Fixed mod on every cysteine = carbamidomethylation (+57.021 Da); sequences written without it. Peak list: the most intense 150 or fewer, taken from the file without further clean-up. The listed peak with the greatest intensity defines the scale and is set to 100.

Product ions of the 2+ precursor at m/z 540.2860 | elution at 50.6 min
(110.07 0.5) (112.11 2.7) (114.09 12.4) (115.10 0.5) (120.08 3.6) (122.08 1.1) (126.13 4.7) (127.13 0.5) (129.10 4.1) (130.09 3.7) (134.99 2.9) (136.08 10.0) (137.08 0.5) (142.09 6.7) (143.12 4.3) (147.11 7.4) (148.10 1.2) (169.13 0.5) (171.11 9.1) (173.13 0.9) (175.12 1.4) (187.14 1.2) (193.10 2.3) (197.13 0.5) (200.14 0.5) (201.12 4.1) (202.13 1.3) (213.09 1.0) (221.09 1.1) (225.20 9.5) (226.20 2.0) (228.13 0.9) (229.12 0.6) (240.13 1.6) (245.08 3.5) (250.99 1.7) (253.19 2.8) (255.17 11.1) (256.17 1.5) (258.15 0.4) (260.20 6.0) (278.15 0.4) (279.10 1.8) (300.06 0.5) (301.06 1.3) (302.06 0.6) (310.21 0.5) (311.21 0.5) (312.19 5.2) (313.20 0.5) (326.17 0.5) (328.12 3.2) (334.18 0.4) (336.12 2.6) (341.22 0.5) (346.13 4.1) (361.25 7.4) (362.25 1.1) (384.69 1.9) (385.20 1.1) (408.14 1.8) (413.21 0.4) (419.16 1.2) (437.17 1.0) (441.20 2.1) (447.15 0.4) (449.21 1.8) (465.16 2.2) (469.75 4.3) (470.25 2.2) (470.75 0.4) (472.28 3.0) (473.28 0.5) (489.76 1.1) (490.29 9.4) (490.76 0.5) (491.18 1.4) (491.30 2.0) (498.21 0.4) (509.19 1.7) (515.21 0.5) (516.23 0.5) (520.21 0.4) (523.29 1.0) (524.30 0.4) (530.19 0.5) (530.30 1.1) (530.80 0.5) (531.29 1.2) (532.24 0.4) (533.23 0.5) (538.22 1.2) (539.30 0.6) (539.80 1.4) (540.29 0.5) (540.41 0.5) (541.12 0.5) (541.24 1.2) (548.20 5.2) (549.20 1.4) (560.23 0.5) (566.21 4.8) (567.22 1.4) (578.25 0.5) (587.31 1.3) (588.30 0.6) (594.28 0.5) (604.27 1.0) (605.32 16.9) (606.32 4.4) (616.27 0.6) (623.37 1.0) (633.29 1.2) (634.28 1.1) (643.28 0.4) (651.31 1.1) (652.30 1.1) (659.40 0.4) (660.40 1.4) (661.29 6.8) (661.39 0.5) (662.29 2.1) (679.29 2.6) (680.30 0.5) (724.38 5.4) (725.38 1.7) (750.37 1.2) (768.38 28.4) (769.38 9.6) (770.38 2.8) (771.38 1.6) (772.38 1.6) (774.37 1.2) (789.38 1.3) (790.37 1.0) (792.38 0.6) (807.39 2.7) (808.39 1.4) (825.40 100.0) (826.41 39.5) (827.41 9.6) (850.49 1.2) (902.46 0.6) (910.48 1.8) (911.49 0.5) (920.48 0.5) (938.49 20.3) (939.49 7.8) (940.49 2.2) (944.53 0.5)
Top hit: (+42.01)-VLGYDETIK, probability 99%
Modifications: acetylation on the N-terminus
Monoisotopic mass: 1078.5546 Da
Observed mass: 1078.557 Da
Assignments: [(114.09, "a1"), (115.10, "a1+i"), (129.10, "y1-H2O"), (130.09, "y1-NH3"), (136.08, "immonium Y"), (137.08, "immonium Y+i"), (142.09, "b1"), (143.12, "internal LG-CO"), (147.11, "y1"), (171.11, "internal LG"), (193.10, "internal GY-CO"), (221.09, "internal GY"), (245.08, "internal DE"), (255.17, "b2"), (256.17, "b2+i"), (260.20, "y2"), (279.10, "internal YD"), (312.19, "b3"), (313.20, "b3+i"), (328.12, "internal DET-H2O"), (334.18, "internal LGY"), (336.12, "internal GYD"), (346.13, "internal DET"), (361.25, "y3"), (362.25, "y3+i"), (384.69, "y6^2"), (385.20, "y6^2+i"), (408.14, "internal YDE"), (449.21, "internal LGYD"), (465.16, "internal GYDE"), (469.75, "y8^2"), (470.25, "y8^2+i"), (472.28, "y4-H2O"), (473.28, "y4-H2O+i"), (490.29, "y4"), (491.30, "y4+i"), (509.19, "internal YDET"), (531.29, "p-H2O^2"), (587.31, "y5-H2O"), (605.32, "y5"), (606.32, "y5+i"), (750.37, "y6-H2O"), (768.38, "y6"), (769.38, "y6+i"), (770.38, "y6+2i"), (807.39, "y7-H2O"), (808.39, "y7-H2O+i"), (825.40, "y7"), (826.41, "y7+i"), (827.41, "y7+2i"), (920.48, "y8-H2O"), (938.49, "y8"), (939.49, "y8+i"), (940.49, "y8+2i")]

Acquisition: Sample source (organism): Homo sapiens. Spectra were acquired by HCD fragmentation.